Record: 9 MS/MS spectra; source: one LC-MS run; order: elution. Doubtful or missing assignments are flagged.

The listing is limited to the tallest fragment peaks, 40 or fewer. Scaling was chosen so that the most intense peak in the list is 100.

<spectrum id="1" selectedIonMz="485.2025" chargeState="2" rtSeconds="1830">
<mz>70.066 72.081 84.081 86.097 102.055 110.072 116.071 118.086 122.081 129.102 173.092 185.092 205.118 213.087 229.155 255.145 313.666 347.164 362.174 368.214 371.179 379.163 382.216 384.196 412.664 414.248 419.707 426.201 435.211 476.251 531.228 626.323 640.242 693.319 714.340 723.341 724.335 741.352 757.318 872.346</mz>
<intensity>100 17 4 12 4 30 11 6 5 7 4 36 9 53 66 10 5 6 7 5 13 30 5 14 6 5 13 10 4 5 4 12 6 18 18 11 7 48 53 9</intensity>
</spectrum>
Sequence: PDPEM(+15.99)EHV
Confidence: 0.99
Chemical formula: C40H60N10O16S
Monoisotopic mass: 968.3909 Da
Precursor error: -0.5 ppm
Protein match: Methyl-CpG-binding domain protein 3 (MBD3, O95983)
Annotated peaks: y1 (118.086), y2 (255.145), y4 (531.228), y6 (757.318), y6++ (379.163), y7 (872.346), b2 (213.087), y6-CH4SO (693.319), y6-CH4SO++ (347.164), a2 (185.092), internal PEM(+15.99)EH (640.242), imm(P) (70.066), imm(V) (72.081), imm(E) (102.055), imm(H) (110.072)

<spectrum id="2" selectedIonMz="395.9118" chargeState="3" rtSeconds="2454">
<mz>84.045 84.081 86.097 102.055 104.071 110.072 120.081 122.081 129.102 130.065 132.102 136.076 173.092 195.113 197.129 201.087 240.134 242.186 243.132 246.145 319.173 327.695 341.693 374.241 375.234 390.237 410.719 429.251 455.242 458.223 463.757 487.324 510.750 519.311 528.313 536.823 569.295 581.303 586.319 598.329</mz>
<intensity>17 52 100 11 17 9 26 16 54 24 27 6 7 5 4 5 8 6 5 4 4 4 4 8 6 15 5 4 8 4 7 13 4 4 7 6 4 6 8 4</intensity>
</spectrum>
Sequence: KEAEKIIKNL
Confidence: 0.98
Chemical formula: C53H96N14O16
Monoisotopic mass: 1184.7129 Da
Precursor error: +0.6 ppm
Protein match: Tumor necrosis factor alpha-induced protein 8 (TNFAIP8, O95379)
Annotated peaks: y1 (132.102), y2 (246.145), y3 (374.241), y4 (487.324), b4 (458.223), b5 (586.319), b2-H2O (240.134), b5-NH3 (569.295), b6-NH3++ (341.693), prec-NH3+++ (390.237), imm(E-H2O) (84.045), imm(K-NH3) (84.081), imm(L/I) (86.097), imm(E) (102.055)

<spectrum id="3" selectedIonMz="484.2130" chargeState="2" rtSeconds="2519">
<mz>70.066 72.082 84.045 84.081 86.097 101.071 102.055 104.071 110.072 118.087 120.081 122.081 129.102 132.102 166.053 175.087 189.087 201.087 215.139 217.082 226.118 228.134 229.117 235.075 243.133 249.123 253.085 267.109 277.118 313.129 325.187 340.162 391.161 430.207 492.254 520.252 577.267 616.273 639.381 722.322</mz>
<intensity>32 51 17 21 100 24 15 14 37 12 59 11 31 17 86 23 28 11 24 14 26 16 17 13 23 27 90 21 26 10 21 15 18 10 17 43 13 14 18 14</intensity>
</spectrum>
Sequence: FENPQVSM(+15.99)
Confidence: 0.99
Chemical formula: C41H62N10O15S
Monoisotopic mass: 966.4117 Da
Precursor error: -0.2 ppm
Protein match: Armadillo repeat-containing protein 8 (ARMC8, Q8IUR7)
Annotated peaks: y1 (166.053), y2 (253.085), y5 (577.267), b2 (277.118), b3 (391.161), b5 (616.273), y2-CH4SO (189.087), y2-H2O (235.075), a2 (249.123), internal PQV (325.187), internal NPQ (340.162), imm(P) (70.066), imm(V) (72.082), imm(E-H2O) (84.045), imm(Q) (101.071), imm(E) (102.055), imm(F) (120.081)

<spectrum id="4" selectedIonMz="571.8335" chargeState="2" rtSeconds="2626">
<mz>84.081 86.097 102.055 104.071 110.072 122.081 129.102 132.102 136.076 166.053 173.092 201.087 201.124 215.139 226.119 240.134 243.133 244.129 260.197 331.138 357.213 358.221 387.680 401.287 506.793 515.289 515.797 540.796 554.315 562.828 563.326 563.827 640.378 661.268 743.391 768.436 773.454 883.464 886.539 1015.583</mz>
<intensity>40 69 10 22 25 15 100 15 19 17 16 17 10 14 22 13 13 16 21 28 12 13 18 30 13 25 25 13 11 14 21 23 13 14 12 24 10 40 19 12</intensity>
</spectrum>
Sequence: LERQLQDKL
Confidence: 0.90
Chemical formula: C49H87N15O16
Monoisotopic mass: 1141.6455 Da
Precursor error: +6.1 ppm
Protein match: Transcription initiation factor TFIID subunit 7 (TAF7, Q15545)
Annotated peaks: y1 (132.102), y2 (260.197), y8++ (515.289), b2 (243.133), b5 (640.378), b6 (768.436), b7 (883.464), y3-H2O (357.213), a2 (215.139), prec-H2O++ (562.828), imm(K-NH3) (84.081), imm(L/I) (86.097), imm(E) (102.055)
Apparently also in the isolation window: KEIEKDLRL, charge 2, m/z 572.34; its peaks: y3 (401.287), b6 (743.391), y6 (773.454), y7 (886.539), y8 (1015.583)

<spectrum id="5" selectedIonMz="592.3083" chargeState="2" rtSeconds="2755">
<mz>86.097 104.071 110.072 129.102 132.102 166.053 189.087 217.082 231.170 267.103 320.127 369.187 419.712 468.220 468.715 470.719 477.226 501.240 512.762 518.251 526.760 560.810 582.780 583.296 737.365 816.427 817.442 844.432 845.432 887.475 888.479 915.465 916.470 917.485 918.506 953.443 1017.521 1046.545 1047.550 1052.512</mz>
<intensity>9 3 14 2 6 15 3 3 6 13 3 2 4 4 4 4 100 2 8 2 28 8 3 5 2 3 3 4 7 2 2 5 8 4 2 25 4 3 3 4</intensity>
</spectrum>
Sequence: HERSLNTDVL
Confidence: 0.99
Chemical formula: C49H82N16O18
Monoisotopic mass: 1182.5993 Da
Precursor error: +2.3 ppm
Protein match: Pre-mRNA-splicing factor ATP-dependent RNA helicase PRP16 (DHX38, Q92620)
Annotated peaks: y1 (132.102), y2 (231.170), y9 (1046.545), b6 (737.365), b6++ (369.187), b7++ (419.712), b8 (953.443), b8++ (477.226), b9 (1052.512), b9++ (526.760), b8-H2O++ (468.220), b8-NH3++ (468.715), b9-NH3++ (518.251), prec-H2O++ (583.296), internal TD-CO (189.087), internal TD (217.082), imm(L/I) (86.097), imm(H) (110.072), y9 M+1 (1047.550)

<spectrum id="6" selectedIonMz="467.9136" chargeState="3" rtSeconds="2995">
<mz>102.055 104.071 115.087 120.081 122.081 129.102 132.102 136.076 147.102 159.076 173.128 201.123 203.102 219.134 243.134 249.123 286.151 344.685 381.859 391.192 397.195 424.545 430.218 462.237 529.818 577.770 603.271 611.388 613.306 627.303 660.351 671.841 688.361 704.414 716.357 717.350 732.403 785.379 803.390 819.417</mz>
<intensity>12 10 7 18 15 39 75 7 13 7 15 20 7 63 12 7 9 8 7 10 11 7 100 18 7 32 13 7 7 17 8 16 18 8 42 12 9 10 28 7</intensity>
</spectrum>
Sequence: REREWEREVL
Confidence: 0.60
Alternatives: another sequence or form [0.40]
Annotated peaks: y1 (132.102), b2 (286.151), b8-NH3++ (577.770), b9-NH3++ (627.303), prec-NH3+++ (462.237), imm(E) (102.055)

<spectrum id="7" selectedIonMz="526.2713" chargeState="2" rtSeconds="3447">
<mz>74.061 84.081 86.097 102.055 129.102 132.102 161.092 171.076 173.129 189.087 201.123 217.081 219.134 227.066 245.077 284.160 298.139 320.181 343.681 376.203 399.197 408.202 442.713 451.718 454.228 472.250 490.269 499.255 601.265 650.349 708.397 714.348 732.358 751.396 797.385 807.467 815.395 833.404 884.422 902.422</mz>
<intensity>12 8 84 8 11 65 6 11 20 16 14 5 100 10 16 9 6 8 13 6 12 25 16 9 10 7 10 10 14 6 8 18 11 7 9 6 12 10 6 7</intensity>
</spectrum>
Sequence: EDVKM(+15.99)ITSL
Confidence: 0.99
Chemical formula: C44H78N10O17S
Monoisotopic mass: 1050.5267 Da
Precursor error: +1.3 ppm
Protein match: DNA replication licensing factor MCM2 (MCM2, P49736)
Annotated peaks: y1 (132.102), y2 (219.134), y3 (320.181), y6 (708.397), y7 (807.467), b2 (245.077), b6 (732.358), b7 (833.404), y2-H2O (201.123), b2-H2O (227.066), b4-H2O (454.228), b5-H2O (601.265), b6-H2O (714.348), b7-H2O (815.395), b7-H2O++ (408.202), b8-H2O (902.422), b8-H2O++ (451.718), a1 (102.055), a2 (217.081), internal TS-CO (161.092), internal TS-H2O (171.076), internal TS (189.087), internal KM(+15.99)IT (490.269), imm(T) (74.061), imm(K-NH3) (84.081), imm(L/I) (86.097)

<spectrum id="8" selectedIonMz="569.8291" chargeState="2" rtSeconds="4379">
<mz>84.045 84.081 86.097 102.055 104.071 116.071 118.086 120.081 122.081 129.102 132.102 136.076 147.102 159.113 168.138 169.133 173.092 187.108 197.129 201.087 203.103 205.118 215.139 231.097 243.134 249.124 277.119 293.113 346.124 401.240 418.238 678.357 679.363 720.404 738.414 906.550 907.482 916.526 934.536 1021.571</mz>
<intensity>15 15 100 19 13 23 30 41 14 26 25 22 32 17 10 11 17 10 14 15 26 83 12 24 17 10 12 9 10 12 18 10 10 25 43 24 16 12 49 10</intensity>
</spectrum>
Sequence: EELRPLPVSV
Confidence: 0.90
Chemical formula: C51H87N13O16
Monoisotopic mass: 1137.6394 Da
Precursor error: +3.7 ppm
Protein match: 26S proteasome non-ATPase regulatory subunit 2 (PSMD2, Q13200)
Annotated peaks: y1 (118.086), y2 (205.118), y4 (401.240), b6 (738.414), b7++ (418.238), b8 (934.536), b9 (1021.571), y2-H2O (187.108), b6-H2O (720.404), b8-H2O (916.526), a1 (102.055), a2 (231.097), internal PV-CO (169.133), internal PV (197.129), internal EL-CO (215.139), internal EL (243.134), imm(E-H2O) (84.045), imm(L/I) (86.097)

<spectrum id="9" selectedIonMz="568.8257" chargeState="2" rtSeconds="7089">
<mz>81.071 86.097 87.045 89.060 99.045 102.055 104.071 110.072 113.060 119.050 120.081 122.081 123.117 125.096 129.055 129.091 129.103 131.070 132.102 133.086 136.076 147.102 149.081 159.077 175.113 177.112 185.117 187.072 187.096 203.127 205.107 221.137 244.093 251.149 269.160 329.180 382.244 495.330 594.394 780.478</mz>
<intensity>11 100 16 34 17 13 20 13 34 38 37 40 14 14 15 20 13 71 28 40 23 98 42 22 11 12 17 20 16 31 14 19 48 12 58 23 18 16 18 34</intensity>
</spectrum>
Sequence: GEGLWVILHL
Confidence: 0.99
Chemical formula: C55H85N13O13
Monoisotopic mass: 1135.6390 Da
Precursor error: -1.9 ppm
Protein match: Phosducin-like protein 3 (PDCL3, Q9H2J4)
Annotated peaks: y1 (132.102), y2 (269.160), y3 (382.244), y4 (495.330), y5 (594.394), y6 (780.478), b2 (187.072), b3 (244.093), y2-H2O (251.149), a2 (159.077), imm(L/I) (86.097), imm(E) (102.055), imm(H) (110.072)

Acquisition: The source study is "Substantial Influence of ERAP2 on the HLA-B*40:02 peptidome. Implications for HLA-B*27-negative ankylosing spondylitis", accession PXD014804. Species sampled: Homo sapiens. The study asks how the aminopeptidase ERAP2 shapes the peptide repertoire presented by HLA-B*40:02, an MHC class I allele linked to ankylosing spondylitis. HLA-B*40:02-bound peptides from wild-type and CRISPR ERAP2-knockout C1R-B*40:02 transfectant cells were compared by label-free quantitative LC-MS/MS, with three independent preparations per cell line. The peptides were measured without protease digestion. Mass spectrometer: Q Exactive. Fragmentation method: HCD.